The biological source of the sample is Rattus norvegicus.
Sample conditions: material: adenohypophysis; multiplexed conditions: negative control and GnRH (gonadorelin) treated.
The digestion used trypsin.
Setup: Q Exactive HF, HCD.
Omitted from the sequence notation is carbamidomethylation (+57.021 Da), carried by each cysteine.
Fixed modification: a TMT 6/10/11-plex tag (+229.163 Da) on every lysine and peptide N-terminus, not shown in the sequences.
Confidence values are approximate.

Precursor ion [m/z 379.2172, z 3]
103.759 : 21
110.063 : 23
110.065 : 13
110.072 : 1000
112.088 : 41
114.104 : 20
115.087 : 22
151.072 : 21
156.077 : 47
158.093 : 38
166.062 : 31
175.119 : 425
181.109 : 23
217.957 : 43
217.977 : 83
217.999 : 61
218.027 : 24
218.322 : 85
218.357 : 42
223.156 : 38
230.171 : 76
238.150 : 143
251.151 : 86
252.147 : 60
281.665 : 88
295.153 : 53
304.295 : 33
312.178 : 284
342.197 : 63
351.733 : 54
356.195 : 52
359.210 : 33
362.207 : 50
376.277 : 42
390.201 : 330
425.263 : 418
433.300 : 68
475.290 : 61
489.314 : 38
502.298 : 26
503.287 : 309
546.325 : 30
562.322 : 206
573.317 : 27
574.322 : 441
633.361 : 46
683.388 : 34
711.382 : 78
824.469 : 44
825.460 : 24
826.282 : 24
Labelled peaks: [(175.12, "y1 +R"), (312.18, "y2 +H"), (425.26, "y3 +L"), (562.32, "y4 +H"), (281.67, "y4²⁺"), (633.36, "y5 +A"), (390.20, "b1 +C"), (503.29, "b2 +I"), (574.32, "b3 +A"), (711.38, "b4 +H"), (356.20, "b4²⁺"), (824.47, "b5 +L"), (158.09, "y1-NH3"), (295.15, "y2-NH3"), (362.21, "a1"), (475.29, "a2"), (546.33, "a3"), (683.39, "a4"), (223.16, "int HL-CO"), (251.15, "int HL"), (110.07, "imm H"), (112.09, "imm R-NH3"), (230.17, "whole tag")]
Putative peptide: CIAHLHR
Probability: 99%
Calculated monoisotopic mass: 1134.6283 Da
Error: +1.3 ppm
Share of listed intensity explained: 78%
Cleavages seen: 6 of 6
Observed mass: 1134.630 Da
Order taken from the database: none